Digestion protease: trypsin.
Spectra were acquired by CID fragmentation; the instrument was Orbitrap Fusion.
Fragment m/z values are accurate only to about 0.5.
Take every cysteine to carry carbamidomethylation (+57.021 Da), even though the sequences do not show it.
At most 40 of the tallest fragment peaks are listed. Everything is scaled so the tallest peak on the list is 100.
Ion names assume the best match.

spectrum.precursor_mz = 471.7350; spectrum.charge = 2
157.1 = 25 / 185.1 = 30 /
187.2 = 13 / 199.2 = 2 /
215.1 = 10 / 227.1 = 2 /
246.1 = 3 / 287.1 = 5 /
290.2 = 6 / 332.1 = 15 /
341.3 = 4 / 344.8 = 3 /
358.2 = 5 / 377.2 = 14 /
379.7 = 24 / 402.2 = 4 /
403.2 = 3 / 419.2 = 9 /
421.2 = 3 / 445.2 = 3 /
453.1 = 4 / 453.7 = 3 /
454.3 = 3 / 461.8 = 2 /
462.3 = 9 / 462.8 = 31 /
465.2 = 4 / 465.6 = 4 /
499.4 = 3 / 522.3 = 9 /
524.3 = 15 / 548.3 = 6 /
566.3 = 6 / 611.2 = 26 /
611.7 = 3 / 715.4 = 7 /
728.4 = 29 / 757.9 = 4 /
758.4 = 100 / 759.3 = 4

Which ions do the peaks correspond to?
* 290.2 = y2+ +DR
* 377.2 = y3+ +S
* 524.3 = y4+ +F
* 611.2 = y5+ +S
* 758.4 = y6+ +F
* 379.7 = y6++
* 185.1 = b2+ +AI
* 332.1 = b3+ +F
* 419.2 = b4+ +S
* 566.3 = b5+ +F
* 548.3 = b5-H2O+
* 157.1 = a2+ or y1-H2O+
* 462.8 = p-H2O++
* 759.3 = y6+ isotope

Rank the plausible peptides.
AIFSFSDR [confident, 99%]

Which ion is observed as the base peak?
Ion: y6+. m/z: 758.4. Corresponds to the last 6 residues (FSFSDR), charge 1+.

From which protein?
Methyltransferase type 11 domain-containing protein (AB1Y20_018086, A0AB34JNU3), residues 186 to 193.